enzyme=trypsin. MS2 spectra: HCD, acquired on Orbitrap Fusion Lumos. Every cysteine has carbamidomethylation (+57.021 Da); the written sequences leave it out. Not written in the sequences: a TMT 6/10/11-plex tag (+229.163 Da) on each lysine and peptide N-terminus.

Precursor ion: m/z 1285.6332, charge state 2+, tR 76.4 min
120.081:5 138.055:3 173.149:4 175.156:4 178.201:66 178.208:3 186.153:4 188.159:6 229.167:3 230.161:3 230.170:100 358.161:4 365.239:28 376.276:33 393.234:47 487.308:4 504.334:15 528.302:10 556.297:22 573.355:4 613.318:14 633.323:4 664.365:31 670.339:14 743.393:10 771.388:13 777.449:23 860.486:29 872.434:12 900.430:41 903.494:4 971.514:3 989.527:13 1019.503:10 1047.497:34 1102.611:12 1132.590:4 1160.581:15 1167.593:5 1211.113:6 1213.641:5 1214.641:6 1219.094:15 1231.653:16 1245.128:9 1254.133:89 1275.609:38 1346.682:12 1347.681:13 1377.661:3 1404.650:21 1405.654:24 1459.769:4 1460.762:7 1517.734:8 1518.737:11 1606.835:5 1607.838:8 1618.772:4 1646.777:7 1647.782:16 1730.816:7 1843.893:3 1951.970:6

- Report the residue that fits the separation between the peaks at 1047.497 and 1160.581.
  For a gap of 113.084, the match is leucine or isoleucine (L/I), with residue mass 113.084.

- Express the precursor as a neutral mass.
  2569.252 Da, which is the difference m/z − 1.00728 multiplied by 2.

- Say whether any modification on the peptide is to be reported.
  The answer is yes: oxidation on M13.

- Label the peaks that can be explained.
  376.28 (y1 +K); 504.33 (y2 +Q); 664.37 (y3 +C); 777.45 (y4 +L); 393.23 (b1 +Y); 556.30 (b2 +Y); 613.32 (b3 +G); 670.34 (b4 +G); 771.39 (b5 +T); 900.43 (b6 +E); 1047.50 (b7 +F); 1160.58 (b8 +I); 1275.61 (b9 +D); 1404.65 (b10 +E); 1517.73 (b11 +L); 1646.78 (b12 +E); 487.31 (y2-17); 860.49 (y5-64); 989.53 (y6-64); 1102.61 (y7-64); 1231.65 (y8-64); 1346.68 (y9-64); 1459.77 (y10-64); 1606.84 (y11-64); 365.24 (a1); 528.30 (a2); 743.39 (a5); 872.43 (a6); 1019.50 (a7); 1132.59 (a8); 358.16 (IDE internal); 120.08 (Imm-F); 230.17 (tag ion); 1347.68 (y9-64 isotope); 1405.65 (b10 isotope); 1460.76 (y10-64 isotope); 1518.74 (b11 isotope); 1607.84 (y11-64 isotope)

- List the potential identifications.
  - YYGGTEFIDELEM(ox)LCQK (confidence 99%)

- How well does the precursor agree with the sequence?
  The calculated m/z equals 1285.6316; accordingly, the error equals +1.3 ppm.

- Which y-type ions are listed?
  y1, y2, y3 and y4.